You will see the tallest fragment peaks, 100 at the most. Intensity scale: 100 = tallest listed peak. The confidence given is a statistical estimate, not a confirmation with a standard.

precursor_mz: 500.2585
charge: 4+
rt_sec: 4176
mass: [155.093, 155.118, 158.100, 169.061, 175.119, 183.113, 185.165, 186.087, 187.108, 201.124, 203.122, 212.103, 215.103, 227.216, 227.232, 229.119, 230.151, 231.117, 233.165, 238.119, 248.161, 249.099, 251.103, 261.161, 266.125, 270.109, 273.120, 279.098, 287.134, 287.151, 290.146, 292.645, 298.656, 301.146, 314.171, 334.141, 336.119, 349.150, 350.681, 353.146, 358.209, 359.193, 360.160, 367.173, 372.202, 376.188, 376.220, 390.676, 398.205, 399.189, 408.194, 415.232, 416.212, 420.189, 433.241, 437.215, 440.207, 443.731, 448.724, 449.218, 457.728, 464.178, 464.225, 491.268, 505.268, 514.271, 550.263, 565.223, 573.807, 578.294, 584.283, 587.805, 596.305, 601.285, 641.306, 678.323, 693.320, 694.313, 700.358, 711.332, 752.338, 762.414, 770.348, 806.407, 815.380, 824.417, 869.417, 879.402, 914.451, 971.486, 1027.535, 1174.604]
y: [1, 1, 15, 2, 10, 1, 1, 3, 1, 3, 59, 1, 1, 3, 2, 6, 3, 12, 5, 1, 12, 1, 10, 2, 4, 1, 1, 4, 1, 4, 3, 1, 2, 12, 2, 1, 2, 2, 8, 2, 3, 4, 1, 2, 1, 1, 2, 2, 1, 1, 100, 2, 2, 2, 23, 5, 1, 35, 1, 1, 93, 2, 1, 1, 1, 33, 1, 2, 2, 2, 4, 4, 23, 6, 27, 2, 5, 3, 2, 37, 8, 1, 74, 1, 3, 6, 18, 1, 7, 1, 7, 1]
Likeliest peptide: HQTPHVDVLFIDYGQTK (confidence 99%)
Mods: none; Elemental formula: C91H136N24O27; Precursor error: +2.1 ppm; Explained intensity: 60%; Bonds covered: 14 of 16; Precursor neutral mass: 1997.005 Da
Ion assignments: int(GQ) at 186.087; int(VD-CO) at 187.108; int(ID-CO) at 201.124; int(VD) at 215.103; int(ID) at 229.119; y2-H2O at 230.151; int(LF-CO) at 233.165; y2 at 248.161; b2-NH3 at 249.099; int(DY-CO) at 251.103; int(LF) at 261.161; b2 at 266.125; int(DY) at 279.098; int(GQT) at 287.134; y5-NH3++ at 290.146; y5++ at 298.656; b5++ at 301.146; int(VDV) at 314.171; int(DYG) at 336.119; int(YGQ) at 349.150; b6++ at 350.681; y3-H2O at 358.209; y3-NH3 at 359.193; b3 at 367.173; int(FID) at 376.188; y3 at 376.220; b7-H2O++ at 399.189; b7++ at 408.194; y4-H2O at 415.232; y4-NH3 at 416.212; y4 at 433.241; b8-H2O++ at 448.724; b8-NH3++ at 449.218; b8++ at 457.728; int(DYGQ) at 464.178; b4 at 464.225; b9-H2O++ at 505.268; b9++ at 514.271; b10++ at 587.805; y5 at 596.305; b5 at 601.285; y6-H2O at 693.320; y6-NH3 at 694.313; b6 at 700.358; y6 at 711.332; y7-H2O at 806.407; b7 at 815.380; y7 at 824.417; b8 at 914.451; y8 at 971.486; b9 at 1027.535; b10 at 1174.604
Probable second peptide in the scan: MVEGFFDR (2+, m/z 500.73): y1 at 175.119; b2 at 231.117; b3 at 360.160; y3 at 437.215; y4 at 584.283; y5 at 641.306; y6 at 770.348; y7 at 869.417

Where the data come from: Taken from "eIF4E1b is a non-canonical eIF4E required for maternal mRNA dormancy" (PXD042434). Biological source: Danio rerio. Protease for the digest: trypsin. Ions fragmented via HCD.